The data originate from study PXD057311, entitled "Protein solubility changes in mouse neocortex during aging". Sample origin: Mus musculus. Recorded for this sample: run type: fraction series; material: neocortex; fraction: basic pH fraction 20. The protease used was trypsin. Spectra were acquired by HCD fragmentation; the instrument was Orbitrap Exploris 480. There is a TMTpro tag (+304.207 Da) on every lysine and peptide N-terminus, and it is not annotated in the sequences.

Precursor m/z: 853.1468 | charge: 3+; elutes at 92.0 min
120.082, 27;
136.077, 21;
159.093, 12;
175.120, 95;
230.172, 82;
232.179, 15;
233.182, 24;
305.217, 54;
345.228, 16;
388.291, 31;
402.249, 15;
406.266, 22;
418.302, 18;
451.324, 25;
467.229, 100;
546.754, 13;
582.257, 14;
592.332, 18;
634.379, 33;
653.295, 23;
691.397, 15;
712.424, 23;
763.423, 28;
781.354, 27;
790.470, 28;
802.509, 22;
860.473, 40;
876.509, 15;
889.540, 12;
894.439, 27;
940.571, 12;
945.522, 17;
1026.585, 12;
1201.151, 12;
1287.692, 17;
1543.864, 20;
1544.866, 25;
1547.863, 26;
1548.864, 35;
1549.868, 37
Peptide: TADVVVMMLDATKGDVQR - 0.90
Calculated monoisotopic mass: 2556.3901 Da; Bond coverage: 7 of 17; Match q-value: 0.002; Protein's organism: Mus musculus; Order not shown by the fragments: A2-D3, M7-D15, V16-Q17
Fragment assignments:
175.120 y1
305.217 tag ion
402.249 y3
406.266 b1
592.332 b3
691.397 b4
790.470 b5
889.540 b6